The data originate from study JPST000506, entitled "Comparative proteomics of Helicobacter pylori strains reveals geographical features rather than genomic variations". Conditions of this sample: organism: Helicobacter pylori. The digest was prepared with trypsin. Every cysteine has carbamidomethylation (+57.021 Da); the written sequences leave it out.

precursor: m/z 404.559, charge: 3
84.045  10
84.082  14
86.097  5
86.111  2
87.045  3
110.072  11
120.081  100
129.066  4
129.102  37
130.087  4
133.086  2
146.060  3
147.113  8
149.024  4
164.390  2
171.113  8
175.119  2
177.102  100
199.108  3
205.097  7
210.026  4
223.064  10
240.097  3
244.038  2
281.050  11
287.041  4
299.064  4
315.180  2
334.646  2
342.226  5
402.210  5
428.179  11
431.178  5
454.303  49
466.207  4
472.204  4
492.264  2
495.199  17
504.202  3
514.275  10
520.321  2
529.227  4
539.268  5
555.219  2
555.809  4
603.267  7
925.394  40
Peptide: TPTNDTKPPLK 98%
Molecular formula: C53H90N14O18; Share of listed intensity explained: 26%; Bond coverage: 5 of 10; Residues whose order the peaks leave open: T3-D5, T6-K7, P8-L10
Fragment ions:
- 84.082: immonium K-NH3
- 86.097: immonium L/I
- 129.102: y1-H2O
- 130.087: y1-NH3
- 147.113: y1
- 171.113: a2
- 199.108: b2
- 342.226: y6 2+
- 454.303: y4
- 529.227: b5
- 555.809: y10 2+